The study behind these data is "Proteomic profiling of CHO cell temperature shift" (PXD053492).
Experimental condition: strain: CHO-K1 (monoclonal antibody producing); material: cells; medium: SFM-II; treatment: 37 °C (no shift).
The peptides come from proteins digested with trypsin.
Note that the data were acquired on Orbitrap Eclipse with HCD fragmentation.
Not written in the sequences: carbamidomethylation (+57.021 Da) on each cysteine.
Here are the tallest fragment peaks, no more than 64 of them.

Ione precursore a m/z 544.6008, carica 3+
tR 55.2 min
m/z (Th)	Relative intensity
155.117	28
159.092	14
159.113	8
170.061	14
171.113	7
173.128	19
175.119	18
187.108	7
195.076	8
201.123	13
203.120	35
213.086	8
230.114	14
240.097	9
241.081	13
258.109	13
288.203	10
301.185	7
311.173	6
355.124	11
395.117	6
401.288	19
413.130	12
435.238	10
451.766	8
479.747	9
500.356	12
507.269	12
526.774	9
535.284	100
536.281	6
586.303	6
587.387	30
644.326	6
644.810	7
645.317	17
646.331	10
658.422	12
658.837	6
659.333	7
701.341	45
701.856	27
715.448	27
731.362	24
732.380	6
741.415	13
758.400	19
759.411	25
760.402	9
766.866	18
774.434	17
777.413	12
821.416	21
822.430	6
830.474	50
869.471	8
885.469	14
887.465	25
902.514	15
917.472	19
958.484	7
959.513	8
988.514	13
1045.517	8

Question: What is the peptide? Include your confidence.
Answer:
* VMLDQSHGSAVFQGR	almost certain, 99%

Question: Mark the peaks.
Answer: y1 (175.119), a2 (203.120), y9²⁺ (479.747), y4 (507.269), y12²⁺ (644.810), y13²⁺ (701.341), y14²⁺ (766.866), y9 (958.484), y10 (1045.517)